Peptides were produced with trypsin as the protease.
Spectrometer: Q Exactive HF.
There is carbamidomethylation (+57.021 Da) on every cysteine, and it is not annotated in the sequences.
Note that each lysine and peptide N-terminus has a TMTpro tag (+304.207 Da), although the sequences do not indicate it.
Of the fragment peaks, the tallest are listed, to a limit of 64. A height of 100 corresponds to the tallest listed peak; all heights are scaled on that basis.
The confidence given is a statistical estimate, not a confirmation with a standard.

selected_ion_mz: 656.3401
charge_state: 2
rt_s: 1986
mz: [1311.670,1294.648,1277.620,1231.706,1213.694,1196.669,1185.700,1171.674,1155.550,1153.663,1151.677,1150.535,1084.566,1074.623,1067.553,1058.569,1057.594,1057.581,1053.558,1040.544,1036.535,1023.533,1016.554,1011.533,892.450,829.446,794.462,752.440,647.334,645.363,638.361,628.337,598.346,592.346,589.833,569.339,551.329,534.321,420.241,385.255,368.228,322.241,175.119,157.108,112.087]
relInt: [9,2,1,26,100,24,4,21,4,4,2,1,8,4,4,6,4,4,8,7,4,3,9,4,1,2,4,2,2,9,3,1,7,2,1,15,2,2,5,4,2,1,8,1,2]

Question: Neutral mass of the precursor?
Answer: 1310.666 Da = 2 × (m/z − 1.00728).

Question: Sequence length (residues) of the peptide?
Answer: 8 residues long.

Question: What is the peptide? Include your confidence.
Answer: DRS[Phospho]PSPLR, probability 0.98

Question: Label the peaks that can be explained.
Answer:
112.09,R-NH3 immonium
157.11,y1-H2O
175.12,y1
368.23,y3-NH3
385.26,y3
420.24,b1
551.33,y5-H2O
569.34,y5
638.36,y6-H3PO4
645.36,b3-H3PO4
647.33,prec-H2O++
794.46,y7-H3PO4
829.45,b5-H3PO4
1311.67,prec

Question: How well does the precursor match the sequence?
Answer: The calculated m/z is 656.3407, so the error is -0.9 ppm.